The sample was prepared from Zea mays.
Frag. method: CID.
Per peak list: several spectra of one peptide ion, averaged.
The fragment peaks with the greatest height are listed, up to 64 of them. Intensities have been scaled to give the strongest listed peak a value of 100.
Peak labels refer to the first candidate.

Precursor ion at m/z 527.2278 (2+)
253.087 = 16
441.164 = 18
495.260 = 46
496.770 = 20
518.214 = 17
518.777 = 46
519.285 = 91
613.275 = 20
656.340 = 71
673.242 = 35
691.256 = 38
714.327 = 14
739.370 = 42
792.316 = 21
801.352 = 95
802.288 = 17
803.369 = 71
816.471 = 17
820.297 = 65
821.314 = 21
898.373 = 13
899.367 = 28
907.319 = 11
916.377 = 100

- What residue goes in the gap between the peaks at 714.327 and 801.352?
  The distance between the peaks is 87.025, which fits the residue mass of serine (S), 87.032.

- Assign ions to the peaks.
  613.275 is y5 | 714.327 is y6 +T | 801.352 is y7 +S | 916.377 is y8 +D | 253.087 is b2 +HD | 441.164 is b4 +ST | 691.256 is b6 +YS | 820.297 is b7 +E | 907.319 is b8 +S | 898.373 is y8-H2O | 899.367 is y8-NH3 | 673.242 is b6-H2O | 802.288 is b7-H2O | 518.214 is parent-H2O++ | 821.314 is b7 M+1

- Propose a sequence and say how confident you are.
  HDSTYSESK (very strong)